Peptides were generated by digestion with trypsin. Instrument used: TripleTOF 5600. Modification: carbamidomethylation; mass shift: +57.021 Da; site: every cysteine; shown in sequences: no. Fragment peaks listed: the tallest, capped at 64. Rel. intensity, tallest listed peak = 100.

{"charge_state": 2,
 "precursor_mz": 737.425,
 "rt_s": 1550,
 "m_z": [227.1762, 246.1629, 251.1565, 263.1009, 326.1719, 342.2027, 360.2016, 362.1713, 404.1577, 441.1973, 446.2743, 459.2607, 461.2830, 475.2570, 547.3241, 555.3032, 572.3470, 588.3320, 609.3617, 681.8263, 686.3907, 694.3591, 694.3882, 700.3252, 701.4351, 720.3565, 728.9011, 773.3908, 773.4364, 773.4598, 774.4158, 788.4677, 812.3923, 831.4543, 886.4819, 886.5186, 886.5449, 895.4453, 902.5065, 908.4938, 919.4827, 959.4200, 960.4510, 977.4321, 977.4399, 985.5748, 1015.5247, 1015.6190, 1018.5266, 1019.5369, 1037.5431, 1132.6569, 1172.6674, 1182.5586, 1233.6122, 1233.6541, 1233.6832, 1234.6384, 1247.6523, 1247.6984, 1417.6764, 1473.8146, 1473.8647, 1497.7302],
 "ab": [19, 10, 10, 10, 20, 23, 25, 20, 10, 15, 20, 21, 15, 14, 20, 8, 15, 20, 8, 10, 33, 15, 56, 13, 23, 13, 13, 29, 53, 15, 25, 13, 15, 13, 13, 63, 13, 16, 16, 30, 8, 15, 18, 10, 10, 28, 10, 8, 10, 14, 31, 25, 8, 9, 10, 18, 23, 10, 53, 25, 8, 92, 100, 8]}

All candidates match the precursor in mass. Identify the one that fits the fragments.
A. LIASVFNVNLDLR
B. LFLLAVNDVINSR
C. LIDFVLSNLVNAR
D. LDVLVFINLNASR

Answer C: LIDFVLSNLVNAR. How many b and y ions match? 2 for A, 2 for B, 15 for C and 0 for D.

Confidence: 99%
Fragment matches: y8 886.5186, y7 773.4364, y11 1247.6523, y6 686.3907, y9 985.5748, y3 360.2016, y10 1132.6569, b3 342.2027, b6 701.4351, y4 459.2607, int DFV 362.1713, b5 588.3320, b2 227.1762, b8 902.5065, y5 572.3470, int IDFV 475.2570, parent-NH3++ 728.9011, b7 788.4677